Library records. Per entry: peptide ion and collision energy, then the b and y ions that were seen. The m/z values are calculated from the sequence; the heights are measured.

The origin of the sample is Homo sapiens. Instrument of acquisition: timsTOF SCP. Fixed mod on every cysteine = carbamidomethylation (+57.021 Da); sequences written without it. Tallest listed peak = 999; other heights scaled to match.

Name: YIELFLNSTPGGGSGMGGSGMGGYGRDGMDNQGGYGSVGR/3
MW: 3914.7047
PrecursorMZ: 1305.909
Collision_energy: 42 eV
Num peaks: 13
331.2088 253 y3
475.2623 656 y5
519.2813 328 b4
666.3497 671 b5
695.3471 320 y7
752.3686 164 y8
779.4338 611 b6
893.4767 388 b7
980.5088 999 b8
1017.4313 619 y20^2
1418.0851 589 y31^2
1436.7056 723 b14
1512.1249 611 y33^2

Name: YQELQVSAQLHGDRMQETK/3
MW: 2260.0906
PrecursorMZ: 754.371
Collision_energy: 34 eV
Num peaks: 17
292.1292 800 b2
421.1718 977 b3
454.2188 294 y7^2
505.2617 999 y4
534.2559 720 b4
551.2589 360 y9^2
636.3021 448 y5
662.3144 455 b5
707.3488 543 y12^2
750.8648 257 y13^2
761.3828 411 b6
800.3990 786 y14^2
864.4283 889 y15^2
920.9703 918 y16^2
964.4517 316 y8
985.4916 345 y17^2
1049.5209 705 y18^2

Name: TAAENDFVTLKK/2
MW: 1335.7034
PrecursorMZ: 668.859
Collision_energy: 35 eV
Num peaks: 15
275.2078 556 y2
373.1718 715 b4
388.2918 641 y3
487.2147 221 b5
489.3395 982 y4
588.4079 397 y5
602.2416 999 b6
735.4763 443 y6
749.3101 272 b7
848.3785 62 b8
850.5033 437 y7
964.5462 522 y8
1093.5887 726 y9
1164.6259 897 y10
1235.6631 449 y11

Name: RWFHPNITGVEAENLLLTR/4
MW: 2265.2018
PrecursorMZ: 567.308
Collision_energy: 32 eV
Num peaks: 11
389.2507 523 y3
419.7090 883 b6^2
429.7558 150 y7^2
502.3347 999 y4
555.2856 700 b9^2
615.4188 578 y5
627.3150 428 b4
669.3411 836 b11^2
724.3678 469 b5
729.4617 523 y6
929.5414 394 y8

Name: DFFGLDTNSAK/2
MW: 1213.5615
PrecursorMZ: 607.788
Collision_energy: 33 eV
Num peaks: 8
263.1026 579 b2
419.2249 420 y4
467.1925 535 b4
520.2725 999 y5
635.2995 715 y6
748.3835 235 y7
805.4050 306 y8
952.4734 562 y9